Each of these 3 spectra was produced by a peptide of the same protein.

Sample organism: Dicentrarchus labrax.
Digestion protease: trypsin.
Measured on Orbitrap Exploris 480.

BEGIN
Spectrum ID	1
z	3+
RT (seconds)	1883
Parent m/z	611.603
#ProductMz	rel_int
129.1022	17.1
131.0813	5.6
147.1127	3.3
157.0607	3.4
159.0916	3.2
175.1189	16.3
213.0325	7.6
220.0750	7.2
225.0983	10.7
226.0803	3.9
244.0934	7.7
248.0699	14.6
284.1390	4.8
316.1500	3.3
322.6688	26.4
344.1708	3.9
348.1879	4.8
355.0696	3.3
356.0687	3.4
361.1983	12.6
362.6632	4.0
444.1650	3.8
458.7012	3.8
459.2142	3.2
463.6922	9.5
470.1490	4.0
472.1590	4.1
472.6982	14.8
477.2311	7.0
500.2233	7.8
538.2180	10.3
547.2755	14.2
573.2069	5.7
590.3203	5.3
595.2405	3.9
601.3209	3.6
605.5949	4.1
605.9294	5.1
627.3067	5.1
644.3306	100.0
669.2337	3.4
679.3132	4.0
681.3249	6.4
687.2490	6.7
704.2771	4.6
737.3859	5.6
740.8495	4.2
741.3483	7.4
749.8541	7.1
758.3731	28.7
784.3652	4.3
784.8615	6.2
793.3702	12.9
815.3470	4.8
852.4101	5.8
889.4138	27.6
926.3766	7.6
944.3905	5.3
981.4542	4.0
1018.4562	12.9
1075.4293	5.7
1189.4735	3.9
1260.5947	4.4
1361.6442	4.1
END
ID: SC[Carbamidomethyl]SHTNKEMNPWWR (99%)
Assigned peaks: imm. W at 159.0916, y1 at 175.1189, a2 at 220.0750, int(SH) at 225.0983, b2 at 248.0699, int(PW) at 284.1390, y4++ at 322.6688, y2-NH3 at 344.1708, y2 at 361.1983, a4 at 444.1650, b8-H2O++ at 463.6922, b4 at 472.1590, b8++ at 472.6982, b9++ at 538.2180, y3 at 547.2755, b5 at 573.2069, b10++ at 595.2405, prec-H2O+++ at 605.5949, prec-NH3+++ at 605.9294, y4-NH3 at 627.3067, y4 at 644.3306, y10++ at 681.3249, b6 at 687.2490, y11-H2O++ at 740.8495, y5-NH3 at 741.3483, y11++ at 749.8541, y5 at 758.3731, y12-H2O++ at 784.3652, y12-NH3++ at 784.8615, y12++ at 793.3702, b7 at 815.3470, y6 at 889.4138, b8-H2O at 926.3766, b8 at 944.3905, y7 at 1018.4562, b9 at 1075.4293, b10 at 1189.4735, y9 at 1260.5947, y10 at 1361.6442

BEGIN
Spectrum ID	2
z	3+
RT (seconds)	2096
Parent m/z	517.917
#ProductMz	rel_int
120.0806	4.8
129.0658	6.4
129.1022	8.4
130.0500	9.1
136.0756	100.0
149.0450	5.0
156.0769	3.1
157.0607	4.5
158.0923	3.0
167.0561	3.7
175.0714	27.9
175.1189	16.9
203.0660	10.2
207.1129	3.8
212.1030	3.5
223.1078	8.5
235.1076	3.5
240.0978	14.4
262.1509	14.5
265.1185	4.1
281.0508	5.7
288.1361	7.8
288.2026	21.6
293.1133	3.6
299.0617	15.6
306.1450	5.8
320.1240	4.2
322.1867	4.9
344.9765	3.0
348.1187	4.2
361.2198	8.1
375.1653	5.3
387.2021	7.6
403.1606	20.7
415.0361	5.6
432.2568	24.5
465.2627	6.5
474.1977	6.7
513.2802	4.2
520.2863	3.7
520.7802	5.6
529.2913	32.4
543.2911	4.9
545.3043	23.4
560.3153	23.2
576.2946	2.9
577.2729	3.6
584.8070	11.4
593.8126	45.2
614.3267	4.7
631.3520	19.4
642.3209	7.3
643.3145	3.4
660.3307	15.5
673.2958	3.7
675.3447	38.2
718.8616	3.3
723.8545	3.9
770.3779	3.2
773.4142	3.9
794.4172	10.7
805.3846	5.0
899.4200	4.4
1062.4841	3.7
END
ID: DSYEQRIN[Deamidated]GAEIR (99%)
Assigned peaks: int(GA) at 129.0658, imm. Y at 136.0756, y1-NH3 at 158.0923, a2 at 175.0714, y1 at 175.1189, b2 at 203.0660, int(YE-CO) at 265.1185, y2 at 288.2026, int(YE) at 293.1133, b3-H2O at 348.1187, y8++ at 465.2627, int(QRIN[Deamidated]) at 513.2802, y9-H2O++ at 520.2863, y9-NH3++ at 520.7802, y9++ at 529.2913, y5 at 545.3043, int(YEQR) at 577.2729, y10-H2O++ at 584.8070, y10++ at 593.8126, y6-H2O at 642.3209, y6 at 660.3307, y11++ at 675.3447, y12++ at 718.8616, y7 at 773.4142

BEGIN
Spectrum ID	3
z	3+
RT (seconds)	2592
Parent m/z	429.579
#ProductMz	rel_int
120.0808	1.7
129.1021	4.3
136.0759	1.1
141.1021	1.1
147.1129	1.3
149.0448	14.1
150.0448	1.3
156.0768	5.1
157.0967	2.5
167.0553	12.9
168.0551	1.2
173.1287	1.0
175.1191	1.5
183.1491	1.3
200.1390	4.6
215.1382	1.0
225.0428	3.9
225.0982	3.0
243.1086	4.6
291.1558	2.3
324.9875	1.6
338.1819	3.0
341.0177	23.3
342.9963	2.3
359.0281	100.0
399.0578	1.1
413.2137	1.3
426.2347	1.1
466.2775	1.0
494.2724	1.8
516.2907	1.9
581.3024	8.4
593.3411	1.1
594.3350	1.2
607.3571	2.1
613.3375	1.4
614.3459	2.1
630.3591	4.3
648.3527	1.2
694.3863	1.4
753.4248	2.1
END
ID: VGVISHIPAGISH (99%)
Assigned peaks: a2 at 129.1021, y1 at 156.0768, b2 at 157.0967, y2-H2O at 225.0982, y2 at 243.1086, y6++ at 291.1558, y3-H2O at 338.1819, y4 at 413.2137, b10++ at 466.2775, y10++ at 516.2907, y6 at 581.3024, b6 at 593.3411, y12++ at 594.3350, y7 at 694.3863

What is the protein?
Fucose binding lectin (B5AXH0).

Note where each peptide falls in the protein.
VGVISHIPAGISH (118-130), SCSHTNKEMNPWWR (205-218), DSYEQRINGAEIR (236-248).

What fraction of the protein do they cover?
40 of its 311 residues (13%).